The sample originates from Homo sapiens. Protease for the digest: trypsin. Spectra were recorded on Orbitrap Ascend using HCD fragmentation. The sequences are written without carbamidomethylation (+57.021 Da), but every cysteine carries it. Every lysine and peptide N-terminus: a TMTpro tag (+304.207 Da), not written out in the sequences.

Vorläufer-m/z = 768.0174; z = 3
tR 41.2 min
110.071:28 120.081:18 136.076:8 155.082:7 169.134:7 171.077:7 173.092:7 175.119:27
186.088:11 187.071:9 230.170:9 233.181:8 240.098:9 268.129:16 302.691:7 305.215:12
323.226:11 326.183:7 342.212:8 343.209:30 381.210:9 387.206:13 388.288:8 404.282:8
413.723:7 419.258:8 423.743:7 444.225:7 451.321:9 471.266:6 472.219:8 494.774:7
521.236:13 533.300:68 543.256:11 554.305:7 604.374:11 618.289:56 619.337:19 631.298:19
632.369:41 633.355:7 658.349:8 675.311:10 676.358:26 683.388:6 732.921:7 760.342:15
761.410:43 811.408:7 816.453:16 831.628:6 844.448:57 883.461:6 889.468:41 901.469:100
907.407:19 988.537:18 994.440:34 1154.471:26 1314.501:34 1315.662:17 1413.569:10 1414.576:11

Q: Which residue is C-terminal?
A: R (arginine).

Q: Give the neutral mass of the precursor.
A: The expression (m/z − 1.00728) × 3 evaluates to 2301.030 Da.

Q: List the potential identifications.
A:
#1 NNVEQVCCSFECQPAR [99%]

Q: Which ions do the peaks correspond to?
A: {"120.081": "immonium F", "175.119": "y1", "305.215": "cleaved tag", "326.183": "y3-NH3", "343.209": "y3", "419.258": "b1", "471.266": "y4", "533.300": "b2", "604.374": "a3", "631.298": "y5", "632.369": "b3", "760.342": "y6", "761.410": "b4", "889.468": "b5", "907.407": "y7", "988.537": "b6", "994.440": "y8", "1154.471": "y9", "1314.501": "y10", "1413.569": "y11", "1414.576": "y11 M+1"}

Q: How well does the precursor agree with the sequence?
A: With a calculated m/z of 768.0160, the error comes to +1.8 ppm.

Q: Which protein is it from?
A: Collagen alpha-1(VI) chain (COL6A1, P12109), residues 241 to 256.